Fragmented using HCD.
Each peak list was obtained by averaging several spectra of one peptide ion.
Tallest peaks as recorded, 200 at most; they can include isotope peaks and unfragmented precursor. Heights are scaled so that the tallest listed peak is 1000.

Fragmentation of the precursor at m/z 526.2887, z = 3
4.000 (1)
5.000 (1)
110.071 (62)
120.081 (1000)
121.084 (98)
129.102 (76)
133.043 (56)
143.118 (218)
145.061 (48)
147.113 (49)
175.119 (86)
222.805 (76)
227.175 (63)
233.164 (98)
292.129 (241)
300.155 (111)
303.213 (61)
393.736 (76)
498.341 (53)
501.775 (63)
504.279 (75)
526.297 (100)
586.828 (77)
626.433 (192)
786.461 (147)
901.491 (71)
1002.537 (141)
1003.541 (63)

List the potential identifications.
* SGFLGITDC[Carbamidomethyl]PLLRK - 0.99

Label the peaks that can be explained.
120.081: immonium F
121.084: immonium F isotope
129.102: y1-H2O
133.043: immonium C(cam)
145.061: b2
147.113: y1
227.175: int(LL)
292.129: b3
303.213: y2
393.736: y6 2+
501.775: y8 2+
586.828: y10 2+
626.433: y5
786.461: y6
901.491: y7
1002.537: y8
1003.541: y8 isotope

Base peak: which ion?
For m/z 120.081, the assignment is immonium F: the immonium ion of phenylalanine.

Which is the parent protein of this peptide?
Uncharacterized protein YobH (yobH, Q2MB16), residues 58 to 71.

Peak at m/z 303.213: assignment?
The m/z 303.213 peak is y2, meaning the last 2 residues (RK), charge 1+.

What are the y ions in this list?
y1, y2, y5, y6, y7, y8 and y10.